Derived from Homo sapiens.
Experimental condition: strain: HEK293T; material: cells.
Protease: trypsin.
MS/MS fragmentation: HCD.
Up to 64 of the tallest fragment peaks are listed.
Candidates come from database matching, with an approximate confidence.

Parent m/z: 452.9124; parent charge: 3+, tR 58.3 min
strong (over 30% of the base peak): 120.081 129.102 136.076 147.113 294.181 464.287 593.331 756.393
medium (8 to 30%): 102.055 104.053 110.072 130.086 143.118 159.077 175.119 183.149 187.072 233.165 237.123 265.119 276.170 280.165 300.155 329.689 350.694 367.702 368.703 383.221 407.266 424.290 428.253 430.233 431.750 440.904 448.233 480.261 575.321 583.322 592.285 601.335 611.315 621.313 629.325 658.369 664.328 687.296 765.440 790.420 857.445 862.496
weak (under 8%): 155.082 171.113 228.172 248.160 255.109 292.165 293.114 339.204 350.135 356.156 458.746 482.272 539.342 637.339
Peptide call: VKNGTTYEGIFK (high, 99%)
PTMs: none; Source protein: Ataxin-2-like protein (ATXN2L, Q8WWM7); Position in protein: 139-150; Measured neutral mass: 1355.715 Da; Order not shown by the fragments: N3-T5
Peak assignments: 136.08 -> immonium Y; 129.10 -> y1-H2O; 120.08 -> immonium F; 294.18 -> y2; 464.29 -> y4; 593.33 -> y5; 756.39 -> y6; 147.11 -> y1; 575.32 -> y5-H2O; 102.06 -> immonium E; 130.09 -> y1-NH3; 629.33 -> y11++; 237.12 -> internal TY-CO; 143.12 -> internal GI-CO; 857.45 -> y7; 265.12 -> internal TY; 601.34 -> b6; 276.17 -> y2-H2O; 583.32 -> b6-H2O; 300.16 -> internal EGI; 159.08 -> internal GT; 187.07 -> internal EG; 407.27 -> y3; 482.27 -> b5-H2O; 293.11 -> internal YE; 171.11 -> internal GI; 350.14 -> internal YEG; 292.17 -> b6-H2O++; 228.17 -> b2